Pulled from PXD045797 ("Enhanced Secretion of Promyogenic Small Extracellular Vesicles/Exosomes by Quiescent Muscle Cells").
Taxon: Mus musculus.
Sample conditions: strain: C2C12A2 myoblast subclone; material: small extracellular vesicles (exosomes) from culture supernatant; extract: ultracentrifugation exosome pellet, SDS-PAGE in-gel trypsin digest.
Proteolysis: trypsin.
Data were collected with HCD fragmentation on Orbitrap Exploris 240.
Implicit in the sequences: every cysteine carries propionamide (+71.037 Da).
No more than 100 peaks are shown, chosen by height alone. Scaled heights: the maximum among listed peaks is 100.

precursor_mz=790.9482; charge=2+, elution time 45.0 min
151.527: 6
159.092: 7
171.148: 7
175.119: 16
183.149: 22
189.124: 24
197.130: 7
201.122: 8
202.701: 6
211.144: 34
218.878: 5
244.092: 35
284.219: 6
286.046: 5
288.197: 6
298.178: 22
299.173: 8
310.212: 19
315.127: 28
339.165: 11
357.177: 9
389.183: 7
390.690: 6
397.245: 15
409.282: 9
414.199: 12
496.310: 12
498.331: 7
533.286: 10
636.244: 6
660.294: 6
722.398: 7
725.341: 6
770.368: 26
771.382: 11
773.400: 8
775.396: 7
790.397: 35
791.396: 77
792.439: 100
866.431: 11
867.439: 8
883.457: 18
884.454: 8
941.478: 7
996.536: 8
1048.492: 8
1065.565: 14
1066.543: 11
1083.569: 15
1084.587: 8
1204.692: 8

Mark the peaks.
y2 189.124, b2 244.092, y3 288.197, internal LSP 298.178, internal QAV 299.173, internal PLV 310.212, b3 315.127, internal ENI-H2O 339.165, internal ENI 357.177, internal SPLV 397.245, internal PLVV 409.282, b4 414.199, y5 498.331, b7 770.368, b8-NH3 866.431, b8-NH3 iso1 867.439, b8 883.457, b8 iso1 884.454, b9 996.536, b10-H2O 1065.565, b10-NH3 1066.543, b10 1083.569

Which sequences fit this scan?
DQAVENILLSPLVVA (99%)

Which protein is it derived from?
Serpin H1 (Serpinh1, P19324), residues 60 to 74.